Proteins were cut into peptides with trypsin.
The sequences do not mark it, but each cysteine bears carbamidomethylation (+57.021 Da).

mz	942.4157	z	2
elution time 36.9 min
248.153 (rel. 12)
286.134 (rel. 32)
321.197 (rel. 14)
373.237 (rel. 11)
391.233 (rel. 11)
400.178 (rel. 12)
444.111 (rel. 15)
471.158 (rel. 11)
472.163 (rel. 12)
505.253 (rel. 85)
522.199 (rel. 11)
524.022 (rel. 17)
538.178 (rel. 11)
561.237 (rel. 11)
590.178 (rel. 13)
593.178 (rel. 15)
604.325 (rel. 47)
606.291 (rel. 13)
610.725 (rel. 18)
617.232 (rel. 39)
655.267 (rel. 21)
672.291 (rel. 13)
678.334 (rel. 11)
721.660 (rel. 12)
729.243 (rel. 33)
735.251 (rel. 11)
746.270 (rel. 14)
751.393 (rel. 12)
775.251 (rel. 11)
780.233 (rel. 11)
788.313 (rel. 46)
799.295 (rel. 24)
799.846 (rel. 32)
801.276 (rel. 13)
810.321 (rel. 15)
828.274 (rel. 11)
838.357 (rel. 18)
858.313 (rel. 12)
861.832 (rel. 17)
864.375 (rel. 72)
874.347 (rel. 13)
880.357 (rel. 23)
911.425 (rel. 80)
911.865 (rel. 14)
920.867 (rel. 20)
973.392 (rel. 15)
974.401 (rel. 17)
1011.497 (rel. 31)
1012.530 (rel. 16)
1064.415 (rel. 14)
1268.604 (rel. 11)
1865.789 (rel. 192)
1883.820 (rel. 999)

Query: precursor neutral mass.
Using (m/z − 1.00728) × 2, the mass is 1882.817 Da.

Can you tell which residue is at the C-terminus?
Lysine (K)

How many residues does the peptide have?
Residue count: 17.

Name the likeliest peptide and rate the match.
GVENGCEQVCFVDAATK [confident]

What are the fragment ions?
[(286.134, "b3"), (400.178, "b4"), (505.253, "y5"), (522.199, "internal CFVD"), (604.325, "y6"), (617.232, "b6"), (729.243, "b7-NH3"), (746.270, "b7"), (751.393, "y7"), (799.846, "y14^2+"), (864.375, "y15^2+"), (874.347, "b8"), (911.425, "y8"), (973.392, "b9"), (974.401, "b9 isotope"), (1883.820, "p")]

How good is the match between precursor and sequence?
The m/z calculates to 942.4168, so the error is -1.1 ppm.

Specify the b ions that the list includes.
b3, b4, b6, b7, b8 and b9.

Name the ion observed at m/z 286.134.
At m/z 286.134: b3, corresponding to the first 3 residues (GVE), charge 1+.

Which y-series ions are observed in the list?
y5, y6, y7, y8, y14 and y15.